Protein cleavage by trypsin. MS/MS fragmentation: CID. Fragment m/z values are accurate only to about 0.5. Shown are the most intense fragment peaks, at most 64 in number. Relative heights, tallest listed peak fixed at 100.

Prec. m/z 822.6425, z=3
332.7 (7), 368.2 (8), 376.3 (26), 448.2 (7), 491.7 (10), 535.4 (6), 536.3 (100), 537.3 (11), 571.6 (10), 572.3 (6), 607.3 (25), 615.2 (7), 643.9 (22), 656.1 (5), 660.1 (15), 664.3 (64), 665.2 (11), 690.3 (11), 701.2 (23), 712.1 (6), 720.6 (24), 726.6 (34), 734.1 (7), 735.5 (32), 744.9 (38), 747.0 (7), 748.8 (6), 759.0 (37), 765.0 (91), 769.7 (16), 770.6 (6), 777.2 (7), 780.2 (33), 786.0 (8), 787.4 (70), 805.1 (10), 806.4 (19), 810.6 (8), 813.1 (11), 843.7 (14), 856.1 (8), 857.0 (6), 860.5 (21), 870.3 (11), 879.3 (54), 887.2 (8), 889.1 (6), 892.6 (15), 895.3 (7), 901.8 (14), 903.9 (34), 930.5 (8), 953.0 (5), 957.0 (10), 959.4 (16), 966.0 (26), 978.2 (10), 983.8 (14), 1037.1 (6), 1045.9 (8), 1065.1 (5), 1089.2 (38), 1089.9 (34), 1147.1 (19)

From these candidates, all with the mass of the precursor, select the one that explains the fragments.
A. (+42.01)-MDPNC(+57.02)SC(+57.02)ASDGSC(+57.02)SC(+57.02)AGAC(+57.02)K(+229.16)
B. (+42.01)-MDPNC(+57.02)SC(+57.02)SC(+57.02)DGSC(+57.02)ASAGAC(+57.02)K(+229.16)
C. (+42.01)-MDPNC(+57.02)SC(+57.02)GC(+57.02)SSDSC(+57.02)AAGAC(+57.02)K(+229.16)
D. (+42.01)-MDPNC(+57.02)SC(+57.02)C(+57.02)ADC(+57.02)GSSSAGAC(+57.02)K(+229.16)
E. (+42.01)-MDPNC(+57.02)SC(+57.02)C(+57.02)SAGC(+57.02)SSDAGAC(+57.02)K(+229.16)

(A)
Match counts for b and y ions: 25 for A, 15 for B, 16 for C, 16 for D and 15 for E.

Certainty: confident, 99%
Annotated peaks:
- y(4)²⁺, 332.7
- y(1), 376.3
- y(6)²⁺, 448.2
- y(7)²⁺, 491.7
- y(2), 536.3
- y(2) isotope, 537.3
- y(3), 607.3
- y(9)²⁺, 615.2
- y(10)²⁺, 643.9
- b(5), 660.1
- y(4), 664.3
- y(4) isotope, 665.2
- y(11)²⁺, 701.2
- y(5), 735.5
- y(12)²⁺, 744.9
- b(14)-H2O²⁺, 777.2
- y(13)²⁺, 780.2
- y(14)²⁺, 860.5
- b(16)²⁺, 901.8
- y(15)²⁺, 903.9
- b(17)²⁺, 930.5
- b(18)-H2O²⁺, 957.0
- b(18)²⁺, 966.0
- b(8), 978.2
- y(16)²⁺, 983.8
- b(19)²⁺, 1045.9
- y(18)²⁺, 1089.2
- y(19)²⁺, 1147.1